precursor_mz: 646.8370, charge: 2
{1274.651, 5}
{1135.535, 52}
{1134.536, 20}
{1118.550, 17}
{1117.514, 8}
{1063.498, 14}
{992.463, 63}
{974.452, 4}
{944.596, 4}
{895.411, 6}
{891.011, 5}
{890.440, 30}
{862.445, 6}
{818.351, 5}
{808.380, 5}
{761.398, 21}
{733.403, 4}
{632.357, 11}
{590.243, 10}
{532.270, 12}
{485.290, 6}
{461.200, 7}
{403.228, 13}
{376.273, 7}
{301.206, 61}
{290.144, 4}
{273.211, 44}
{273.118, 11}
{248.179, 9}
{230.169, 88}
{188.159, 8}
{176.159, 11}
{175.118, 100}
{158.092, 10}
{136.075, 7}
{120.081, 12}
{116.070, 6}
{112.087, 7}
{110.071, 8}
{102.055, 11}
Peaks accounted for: y1 (175.118), y2 (290.144), y3 (403.228), y4 (532.270), y6 (808.380), y7 (895.411), y8 (992.463), b1 (301.206), b3 (485.290), b4 (632.357), b5 (761.398), b6 (890.440), b8 (1118.550), y1-NH3 (158.092), y2-NH3 (273.118), y8-H2O (974.452), a1 (273.211), a5 (733.403), a6 (862.445), int. PSFE (461.200), int. PSFEE (590.243), immonium E (102.055), immonium R-NH3 (112.087), immonium F (120.081), intact tag (230.169)
Candidate: (tmt)-APSFEEIDR
Confidence: 99%
Molecular formula: C54[13C]4H90N13[15N]O19
Monoisotopic mass: 1291.6611 Da
Intensity explained: 77%
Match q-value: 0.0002
Taxon: Nematostella vectensis
Precursor neutral mass: 1291.659 Da
Order not shown by the fragments: none

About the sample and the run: Species: Nematostella vectensis. Conditions of this sample: material: decellularized mesoglea (extracellular matrix). The proteins underwent trypsin digestion. Instrument = Q Exactive.